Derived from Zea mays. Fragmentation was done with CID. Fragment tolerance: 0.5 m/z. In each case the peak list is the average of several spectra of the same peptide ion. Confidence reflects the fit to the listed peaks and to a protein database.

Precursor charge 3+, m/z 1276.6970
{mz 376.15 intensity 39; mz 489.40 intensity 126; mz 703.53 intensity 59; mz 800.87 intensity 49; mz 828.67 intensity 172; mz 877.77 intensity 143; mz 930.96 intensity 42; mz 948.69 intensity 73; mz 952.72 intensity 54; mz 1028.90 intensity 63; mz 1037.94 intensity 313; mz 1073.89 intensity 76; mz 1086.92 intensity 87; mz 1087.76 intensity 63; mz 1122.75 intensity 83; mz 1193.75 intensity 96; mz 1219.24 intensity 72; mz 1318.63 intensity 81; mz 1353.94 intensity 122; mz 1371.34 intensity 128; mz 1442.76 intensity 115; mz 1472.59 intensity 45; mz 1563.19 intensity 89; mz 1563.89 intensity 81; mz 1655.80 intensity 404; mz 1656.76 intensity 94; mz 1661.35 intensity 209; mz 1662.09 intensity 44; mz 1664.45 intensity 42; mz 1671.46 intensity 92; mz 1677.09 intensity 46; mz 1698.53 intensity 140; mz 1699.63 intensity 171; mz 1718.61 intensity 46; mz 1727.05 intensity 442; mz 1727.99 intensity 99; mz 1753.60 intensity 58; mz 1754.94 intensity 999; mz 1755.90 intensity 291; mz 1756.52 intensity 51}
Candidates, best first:
  [TMT6plex]-NLSQQC[Carbamidomethyl]LNALANVVPGLIGGSADLASSNMTLLK[TMT6plex], 90%
Theoretical neutral mass: 3827.0691 Da
Bonds covered: 9 of 32
From protein: Transketolase, chloroplastic (Q7SIC9)
Location: 370-402
Order taken from the database: N1-A11, N12-V13, P15-L24, N28-M29, T30-L31
Explained peaks: {"1754.94": "b14", "1727.05": "b32 2+", "1655.80": "b13", "1037.94": "y19 2+", "1755.90": "b14 13C", "1661.35": "b31-H2O 2+", "828.67": "b13 2+", "489.40": "y2", "1353.94": "b25 2+", "1442.76": "b11", "1193.75": "y9", "1656.76": "b13 13C", "1563.19": "b29 2+", "1086.92": "y20 2+", "1122.75": "y8", "1318.63": "b24 2+", "948.69": "y6", "1028.90": "y19-H2O 2+", "703.53": "y4", "376.15": "y1"}